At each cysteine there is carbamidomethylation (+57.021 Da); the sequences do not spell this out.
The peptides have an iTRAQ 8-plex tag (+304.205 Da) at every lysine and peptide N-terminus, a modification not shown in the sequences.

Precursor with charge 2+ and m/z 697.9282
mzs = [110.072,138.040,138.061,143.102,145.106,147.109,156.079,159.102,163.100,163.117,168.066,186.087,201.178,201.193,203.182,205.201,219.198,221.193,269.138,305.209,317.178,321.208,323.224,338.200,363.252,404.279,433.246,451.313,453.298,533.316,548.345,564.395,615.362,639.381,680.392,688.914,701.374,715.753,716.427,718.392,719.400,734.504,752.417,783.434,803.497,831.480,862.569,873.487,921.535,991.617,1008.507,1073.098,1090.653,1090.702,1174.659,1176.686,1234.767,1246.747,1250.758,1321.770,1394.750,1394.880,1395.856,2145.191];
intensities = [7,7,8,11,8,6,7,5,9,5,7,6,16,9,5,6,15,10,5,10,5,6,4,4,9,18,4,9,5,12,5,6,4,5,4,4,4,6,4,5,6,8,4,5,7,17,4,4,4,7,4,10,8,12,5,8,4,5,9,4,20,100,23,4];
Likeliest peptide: VEQGIIK, probability 95%
Modifications: only the fixed ones; Backbone bonds with an ion: 6 of 6; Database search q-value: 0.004; Neutral mass: 1393.842 Da; Residues whose order the peaks leave open: none
Assignments: 451.313 = y1; 564.395 = y2; 734.504 = y4; 862.569 = y5; 991.617 = y6; 404.279 = b1; 533.316 = b2; 718.392 = b4; 831.480 = b5; 701.374 = b4-NH3; 305.209 = cleaved tag

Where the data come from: Organism of origin: Arachis hypogaea. Recorded for this sample: run type: fraction series; material: shell; extract: high-pH reversed-phase peptide fraction; itraq channels: mixed treatment conditions. Enzyme used for proteolysis: trypsin. MS instrument: TripleTOF 5600.